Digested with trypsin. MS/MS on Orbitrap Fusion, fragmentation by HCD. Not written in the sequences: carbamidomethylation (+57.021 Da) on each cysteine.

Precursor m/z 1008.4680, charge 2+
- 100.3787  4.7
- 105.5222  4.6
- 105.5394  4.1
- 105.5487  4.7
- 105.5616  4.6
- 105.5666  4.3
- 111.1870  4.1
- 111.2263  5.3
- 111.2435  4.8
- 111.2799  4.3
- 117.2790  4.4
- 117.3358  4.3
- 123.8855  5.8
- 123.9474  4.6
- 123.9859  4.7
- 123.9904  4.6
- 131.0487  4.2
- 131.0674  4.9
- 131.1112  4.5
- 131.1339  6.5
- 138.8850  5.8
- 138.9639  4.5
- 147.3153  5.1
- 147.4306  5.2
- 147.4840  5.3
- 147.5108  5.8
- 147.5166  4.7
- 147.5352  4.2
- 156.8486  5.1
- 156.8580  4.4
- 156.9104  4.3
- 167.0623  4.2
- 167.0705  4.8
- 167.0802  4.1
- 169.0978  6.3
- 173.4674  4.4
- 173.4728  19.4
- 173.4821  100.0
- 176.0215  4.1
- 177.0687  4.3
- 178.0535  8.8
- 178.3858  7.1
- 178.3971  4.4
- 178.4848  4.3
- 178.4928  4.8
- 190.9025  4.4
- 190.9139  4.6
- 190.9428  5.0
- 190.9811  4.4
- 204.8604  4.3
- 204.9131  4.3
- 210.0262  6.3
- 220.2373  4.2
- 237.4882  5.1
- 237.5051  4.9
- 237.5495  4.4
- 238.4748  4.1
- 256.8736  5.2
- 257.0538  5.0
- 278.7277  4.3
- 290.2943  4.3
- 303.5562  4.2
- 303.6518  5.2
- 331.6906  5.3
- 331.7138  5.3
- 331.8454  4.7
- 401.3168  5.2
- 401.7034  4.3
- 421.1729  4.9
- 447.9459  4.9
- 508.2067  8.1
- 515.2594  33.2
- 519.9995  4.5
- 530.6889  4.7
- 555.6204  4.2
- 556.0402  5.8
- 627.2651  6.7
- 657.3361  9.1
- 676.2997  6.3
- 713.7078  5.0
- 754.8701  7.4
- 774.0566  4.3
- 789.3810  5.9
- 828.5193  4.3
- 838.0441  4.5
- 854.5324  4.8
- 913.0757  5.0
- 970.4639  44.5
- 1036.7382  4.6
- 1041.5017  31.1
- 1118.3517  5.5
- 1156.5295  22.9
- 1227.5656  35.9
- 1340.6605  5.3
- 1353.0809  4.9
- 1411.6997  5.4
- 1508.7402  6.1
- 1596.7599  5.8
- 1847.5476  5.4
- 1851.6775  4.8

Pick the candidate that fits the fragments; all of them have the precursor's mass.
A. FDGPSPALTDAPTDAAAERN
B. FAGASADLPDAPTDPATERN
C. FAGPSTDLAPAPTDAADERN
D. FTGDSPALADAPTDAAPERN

Choose D, FTGDSPALADAPTDAAPERN. Matched b and y ions per candidate: 0 for A, 0 for B, 5 for C and 14 for D.

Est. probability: 99%
Assignments: 421.1729: b4, 508.2067: b5, 515.2594: y4, 657.3361: y6, 676.2997: b7, 754.8701: y15^2, 789.3810: b8, 970.4639: y9, 1041.5017: y10, 1156.5295: y11, 1227.5656: y12, 1340.6605: y13, 1411.6997: y14, 1508.7402: y15